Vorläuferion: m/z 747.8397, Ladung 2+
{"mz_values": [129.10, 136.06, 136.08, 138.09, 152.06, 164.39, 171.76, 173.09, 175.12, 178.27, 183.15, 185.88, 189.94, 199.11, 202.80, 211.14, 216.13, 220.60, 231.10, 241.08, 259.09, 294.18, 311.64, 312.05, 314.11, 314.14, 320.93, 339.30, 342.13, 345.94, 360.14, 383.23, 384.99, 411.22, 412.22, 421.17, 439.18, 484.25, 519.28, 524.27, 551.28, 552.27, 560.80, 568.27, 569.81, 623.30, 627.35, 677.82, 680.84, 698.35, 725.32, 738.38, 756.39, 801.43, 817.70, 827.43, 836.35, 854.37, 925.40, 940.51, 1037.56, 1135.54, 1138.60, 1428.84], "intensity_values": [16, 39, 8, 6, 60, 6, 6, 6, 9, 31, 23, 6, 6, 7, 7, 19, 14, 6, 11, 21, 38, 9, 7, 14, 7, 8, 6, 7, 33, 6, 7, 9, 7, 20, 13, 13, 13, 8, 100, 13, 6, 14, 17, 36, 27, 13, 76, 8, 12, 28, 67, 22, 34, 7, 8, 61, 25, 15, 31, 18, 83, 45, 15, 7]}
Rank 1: EETPLAEPTNVS[+79.9663]K, probability 98%
Calculated mass: 1493.6651 Da
Intensity explained: 69%
Precursor neutral mass: 1493.665 Da
Order taken from the database: P4-L5, P8-V11, S12-K13
What each peak is: y_1-H2O = 129.10, internal PL-CO = 183.15, internal TP = 199.11, internal PL = 211.14, y_2-H3PO4 = 216.13, a_2 = 231.10, b_2-H2O = 241.08, b_2 = 259.09, y_2 = 314.11, b_3-H2O = 342.13, b_3 = 360.14, internal TPLA = 383.23, internal PLAE = 411.22, internal PTNV = 412.22, b_4-H2O = 439.18, y_10-H3PO4++ = 519.28, b_5-H2O = 552.27, y_10++ = 568.27, y_11-H3PO4++ = 569.81, b_6-H2O = 623.30, y_6-H3PO4 = 627.35, y_6 = 725.32, y_7-H3PO4 = 756.39, y_8-H3PO4 = 827.43, y_7-H2O = 836.35, y_7 = 854.37, y_8 = 925.40, y_9-H3PO4 = 940.51, y_10-H3PO4 = 1037.56, y_10 = 1135.54, y_11-H3PO4 = 1138.60

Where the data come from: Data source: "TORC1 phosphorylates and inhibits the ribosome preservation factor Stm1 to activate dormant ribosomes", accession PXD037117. Species in the dataset: Saccharomyces cerevisiae and Homo sapiens. Sample details: extract: phosphopeptides (Fe(III)-IMAC enrichment). Acquisition was done on Orbitrap Fusion Lumos.